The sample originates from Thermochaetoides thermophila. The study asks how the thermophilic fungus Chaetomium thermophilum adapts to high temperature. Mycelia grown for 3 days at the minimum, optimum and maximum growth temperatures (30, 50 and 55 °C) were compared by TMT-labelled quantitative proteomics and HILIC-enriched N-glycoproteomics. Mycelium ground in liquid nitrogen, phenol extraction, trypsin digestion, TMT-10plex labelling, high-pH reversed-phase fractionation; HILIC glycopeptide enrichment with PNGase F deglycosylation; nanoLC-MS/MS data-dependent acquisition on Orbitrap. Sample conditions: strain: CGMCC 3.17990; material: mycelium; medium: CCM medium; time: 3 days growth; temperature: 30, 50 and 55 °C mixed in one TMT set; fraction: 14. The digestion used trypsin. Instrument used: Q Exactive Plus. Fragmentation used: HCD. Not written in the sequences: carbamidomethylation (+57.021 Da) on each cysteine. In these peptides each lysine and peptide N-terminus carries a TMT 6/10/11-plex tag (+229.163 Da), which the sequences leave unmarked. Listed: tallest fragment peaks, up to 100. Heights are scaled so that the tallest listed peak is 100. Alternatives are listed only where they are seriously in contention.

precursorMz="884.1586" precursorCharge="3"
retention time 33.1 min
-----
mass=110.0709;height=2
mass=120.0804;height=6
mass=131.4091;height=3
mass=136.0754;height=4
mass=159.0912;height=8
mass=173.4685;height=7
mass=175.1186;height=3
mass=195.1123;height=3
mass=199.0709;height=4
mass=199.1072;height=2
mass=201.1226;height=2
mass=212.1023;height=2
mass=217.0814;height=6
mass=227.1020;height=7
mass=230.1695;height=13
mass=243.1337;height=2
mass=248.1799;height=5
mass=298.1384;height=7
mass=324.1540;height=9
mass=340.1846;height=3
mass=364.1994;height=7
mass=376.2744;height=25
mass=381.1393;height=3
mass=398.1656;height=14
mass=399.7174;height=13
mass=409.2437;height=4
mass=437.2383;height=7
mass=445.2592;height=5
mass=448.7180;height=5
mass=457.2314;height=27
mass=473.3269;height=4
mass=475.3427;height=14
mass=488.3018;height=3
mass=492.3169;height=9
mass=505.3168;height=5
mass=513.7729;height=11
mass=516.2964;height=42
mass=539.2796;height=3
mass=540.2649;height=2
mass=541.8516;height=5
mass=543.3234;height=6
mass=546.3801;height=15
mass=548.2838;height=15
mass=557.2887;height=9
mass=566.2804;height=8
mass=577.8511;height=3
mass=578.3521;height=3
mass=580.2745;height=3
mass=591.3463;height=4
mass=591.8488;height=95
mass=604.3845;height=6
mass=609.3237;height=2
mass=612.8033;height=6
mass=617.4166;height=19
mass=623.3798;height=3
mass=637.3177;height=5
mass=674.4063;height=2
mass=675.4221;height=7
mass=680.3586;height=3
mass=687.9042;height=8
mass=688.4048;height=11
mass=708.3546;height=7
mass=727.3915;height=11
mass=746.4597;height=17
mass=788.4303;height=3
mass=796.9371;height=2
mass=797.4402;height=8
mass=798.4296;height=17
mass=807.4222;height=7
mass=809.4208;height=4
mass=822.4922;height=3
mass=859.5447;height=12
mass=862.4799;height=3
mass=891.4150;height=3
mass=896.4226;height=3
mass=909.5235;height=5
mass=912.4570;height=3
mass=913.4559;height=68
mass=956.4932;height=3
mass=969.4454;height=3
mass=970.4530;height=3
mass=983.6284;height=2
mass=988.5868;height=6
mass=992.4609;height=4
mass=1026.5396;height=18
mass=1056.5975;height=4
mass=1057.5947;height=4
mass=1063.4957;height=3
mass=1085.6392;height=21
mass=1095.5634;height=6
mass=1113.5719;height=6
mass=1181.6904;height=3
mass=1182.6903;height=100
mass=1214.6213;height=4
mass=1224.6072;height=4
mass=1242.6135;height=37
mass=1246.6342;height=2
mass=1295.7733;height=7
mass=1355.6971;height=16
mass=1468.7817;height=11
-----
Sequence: TNAPNADLSEILPPEIEAAVK 99%
Modifications: only the fixed ones
Chemical formula: C112[13C]8H198N26[15N]2O38
Calculated mass: 2649.4631 Da
Precursor error: -3.4 ppm
Share of listed intensity explained: 69%
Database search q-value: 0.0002
From protein: Nucleolar protein 58 (CTHT_0006520, G0RYF6)
Protein positions: 218-238
Residues the ladder does not order: T1-N2, P4-N5
Matched peaks: {"y1": 376.2744, "y2": 475.3427, "y3": 546.3801, "y4": 617.4166, "y5": 746.4597, "y6": 859.5447, "y7": 988.5868, "y8": 1085.6392, "y8++": 543.3234, "y9": 1182.6903, "y9++": 591.8488, "y10": 1295.7733, "b2": 445.2592, "b3": 516.2964, "b5": 727.3915, "b6": 798.4296, "b7": 913.4559, "b8": 1026.5396, "b9": 1113.5719, "b10": 1242.6135, "b11": 1355.6971, "b12": 1468.7817, "b7-NH3": 896.4226, "b9-H2O": 1095.5634, "b10-H2O": 1224.6072, "a3": 488.3018, "a10": 1214.6213, "internal PP": 195.1123, "internal SE-H2O": 199.0709, "internal PE-CO": 199.1072, "internal LS": 201.1226, "internal PN": 212.1023, "internal SE": 217.0814, "internal PE": 227.1020, "internal EI": 243.1337, "internal PPE": 324.1540, "internal PEI": 340.1846, "internal PNAD": 398.1656, "internal LPPE": 437.2383, "internal PEIEA": 540.2649, "internal PPEIE": 566.2804, "internal PPEIEA": 637.3177, "tag ion": 230.1695}